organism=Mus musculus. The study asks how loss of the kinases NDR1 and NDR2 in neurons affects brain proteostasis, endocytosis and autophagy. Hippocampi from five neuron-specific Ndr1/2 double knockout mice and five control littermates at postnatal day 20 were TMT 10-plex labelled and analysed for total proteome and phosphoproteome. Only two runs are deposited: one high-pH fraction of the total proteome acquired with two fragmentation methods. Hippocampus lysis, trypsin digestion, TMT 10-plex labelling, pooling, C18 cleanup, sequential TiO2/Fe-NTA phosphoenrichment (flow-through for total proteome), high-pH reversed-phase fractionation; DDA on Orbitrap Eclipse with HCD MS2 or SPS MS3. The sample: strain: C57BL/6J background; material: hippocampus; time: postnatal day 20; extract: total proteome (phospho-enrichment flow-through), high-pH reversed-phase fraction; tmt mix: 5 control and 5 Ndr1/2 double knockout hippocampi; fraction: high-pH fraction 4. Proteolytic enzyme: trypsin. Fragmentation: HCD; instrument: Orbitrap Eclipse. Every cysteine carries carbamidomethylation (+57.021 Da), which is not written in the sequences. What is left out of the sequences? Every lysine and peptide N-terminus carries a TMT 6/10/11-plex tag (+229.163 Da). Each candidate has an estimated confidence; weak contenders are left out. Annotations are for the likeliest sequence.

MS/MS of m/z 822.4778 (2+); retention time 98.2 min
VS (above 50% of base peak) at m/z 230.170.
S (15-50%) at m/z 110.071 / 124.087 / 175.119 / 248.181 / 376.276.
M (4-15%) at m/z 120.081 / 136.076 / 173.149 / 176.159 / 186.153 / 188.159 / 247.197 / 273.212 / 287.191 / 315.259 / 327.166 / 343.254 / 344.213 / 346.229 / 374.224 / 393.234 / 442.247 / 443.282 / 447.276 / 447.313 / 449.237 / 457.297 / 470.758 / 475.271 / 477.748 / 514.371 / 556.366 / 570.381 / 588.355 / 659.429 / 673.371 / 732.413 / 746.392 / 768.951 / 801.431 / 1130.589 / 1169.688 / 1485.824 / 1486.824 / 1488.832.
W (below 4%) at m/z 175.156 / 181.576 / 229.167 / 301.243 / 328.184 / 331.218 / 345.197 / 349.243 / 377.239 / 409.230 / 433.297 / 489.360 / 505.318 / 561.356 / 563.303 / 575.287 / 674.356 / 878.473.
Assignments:
* 175.119 = y1 +R
* 514.371 = y4 +III
* 1169.688 = y10
* 287.191 = b1 +G
* 374.224 = b2 +S
* 475.271 = b3 +T
* 673.371 = b5 +PT
* 801.431 = b6 +Q
* 1130.589 = b9 +ISE
* 346.229 = a2
* 447.276 = a3
* 230.170 = intact tag
Putative peptide: GSTPTQISEIIIR
Reliability: secure, 99%
Error: -2.8 ppm; Share of listed intensity explained: 34%; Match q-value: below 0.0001; From protein: E3 ubiquitin-protein ligase MYCBP2 (Mycbp2, Q7TPH6); Residues the ladder does not order: P4-T5, I7-E9